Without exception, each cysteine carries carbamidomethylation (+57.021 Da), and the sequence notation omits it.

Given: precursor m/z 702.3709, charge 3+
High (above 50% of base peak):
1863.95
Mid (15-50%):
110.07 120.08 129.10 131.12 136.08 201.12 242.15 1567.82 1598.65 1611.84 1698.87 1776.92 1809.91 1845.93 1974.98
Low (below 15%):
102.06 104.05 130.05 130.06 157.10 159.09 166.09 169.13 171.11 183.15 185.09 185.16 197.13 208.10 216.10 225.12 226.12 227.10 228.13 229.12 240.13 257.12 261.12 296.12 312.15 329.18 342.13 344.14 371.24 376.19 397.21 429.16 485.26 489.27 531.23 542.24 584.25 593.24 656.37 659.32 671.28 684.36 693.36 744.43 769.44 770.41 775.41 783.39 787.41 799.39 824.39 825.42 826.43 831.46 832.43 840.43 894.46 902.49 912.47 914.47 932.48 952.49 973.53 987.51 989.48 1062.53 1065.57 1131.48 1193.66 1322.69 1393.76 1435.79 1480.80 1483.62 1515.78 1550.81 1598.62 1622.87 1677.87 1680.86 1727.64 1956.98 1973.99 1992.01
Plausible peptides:
#1 IQSPEDLEKLKKDGNLMF 99%
PTMs: none | Chemical formula: C93H153N23O30S | Matched intensity: 49% | Bond coverage: 12 of 17 | Measured neutral mass: 2104.091 Da
Peak annotations:
mz,ion
1863.95,y16
1776.92,y15
120.08,Imm-F
242.15,b2
1974.98,y17-NH3
1845.93,y16-H2O
201.12,int(DL-CO)
225.12,b2-NH3
166.09,y1
1550.81,y13
102.06,Imm-E
104.05,Imm-M
229.12,int(DL)
329.18,b3
1435.79,y12
1992.01,y17
342.13,int(PED)
952.49,y8
185.09,int(SP)
429.16,int(SPED)
227.10,int(PE)
840.43,y14++
824.39,y7
216.10,int(QS)
932.48,y16++
1973.99,y17-H2O
1065.57,y9
157.10,int(SP-CO)
1193.66,y10
1677.87,b15-H2O
987.51,y17-H2O++
228.13,int(NL)
783.39,b7
312.15,b3-NH3

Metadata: Material from Mus musculus was analysed. Take into account that no protease digestion was applied to these peptides. Instrument of acquisition: Q Exactive.